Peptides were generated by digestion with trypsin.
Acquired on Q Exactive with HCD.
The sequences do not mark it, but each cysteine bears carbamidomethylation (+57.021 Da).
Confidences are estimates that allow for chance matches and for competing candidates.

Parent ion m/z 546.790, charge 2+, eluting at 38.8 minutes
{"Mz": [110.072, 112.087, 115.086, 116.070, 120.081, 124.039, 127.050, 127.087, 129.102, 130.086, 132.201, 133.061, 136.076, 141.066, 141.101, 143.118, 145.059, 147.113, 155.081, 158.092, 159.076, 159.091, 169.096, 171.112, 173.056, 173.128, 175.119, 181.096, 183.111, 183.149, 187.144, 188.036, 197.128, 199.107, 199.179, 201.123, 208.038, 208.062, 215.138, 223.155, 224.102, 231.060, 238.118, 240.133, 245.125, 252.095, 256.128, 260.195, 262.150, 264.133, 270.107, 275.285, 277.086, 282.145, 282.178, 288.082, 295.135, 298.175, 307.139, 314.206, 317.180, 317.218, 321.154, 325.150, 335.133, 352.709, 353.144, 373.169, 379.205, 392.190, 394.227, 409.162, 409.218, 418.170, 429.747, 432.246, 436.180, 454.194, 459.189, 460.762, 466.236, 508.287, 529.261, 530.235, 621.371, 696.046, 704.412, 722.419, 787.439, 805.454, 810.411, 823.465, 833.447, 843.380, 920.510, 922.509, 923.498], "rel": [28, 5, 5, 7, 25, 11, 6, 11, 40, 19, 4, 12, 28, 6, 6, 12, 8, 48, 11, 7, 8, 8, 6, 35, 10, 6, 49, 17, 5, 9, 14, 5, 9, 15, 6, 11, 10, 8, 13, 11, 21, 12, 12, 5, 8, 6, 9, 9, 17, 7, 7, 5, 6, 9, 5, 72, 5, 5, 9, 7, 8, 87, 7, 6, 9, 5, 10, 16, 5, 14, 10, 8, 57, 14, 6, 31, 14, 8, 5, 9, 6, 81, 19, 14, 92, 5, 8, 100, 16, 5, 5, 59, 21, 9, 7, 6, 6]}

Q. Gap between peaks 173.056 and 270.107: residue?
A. The residue matching the gap of 97.051 is proline (P), residue mass 97.053.

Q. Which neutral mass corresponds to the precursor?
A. It comes to 1091.565 Da, via (m/z − 1.00728) × 2.

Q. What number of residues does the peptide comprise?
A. It contains 10 residues.

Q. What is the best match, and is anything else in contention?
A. {"DGPTTLVFSR": "secure"}

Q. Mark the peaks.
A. 175.119 -> y1 | 262.150 -> y2 | 409.218 -> y3 | 508.287 -> y4 | 621.371 -> y5 | 722.419 -> y6 | 823.465 -> y7 | 920.510 -> y8 | 460.762 -> y8^2 | 173.056 -> b2 | 270.107 -> b3 | 158.092 -> y1-NH3 | 245.125 -> y2-NH3 | 392.190 -> y3-NH3 | 704.412 -> y6-H2O | 352.709 -> y6-H2O^2 | 805.454 -> y7-H2O | 252.095 -> b3-H2O | 353.144 -> b4-H2O | 454.194 -> b5-H2O | 145.059 -> a2 | 238.118 -> int(GPT-H2O) | 256.128 -> int(GPT) | 314.206 -> int(TLV) | 112.087 -> imm R-NH3 | 120.081 -> imm F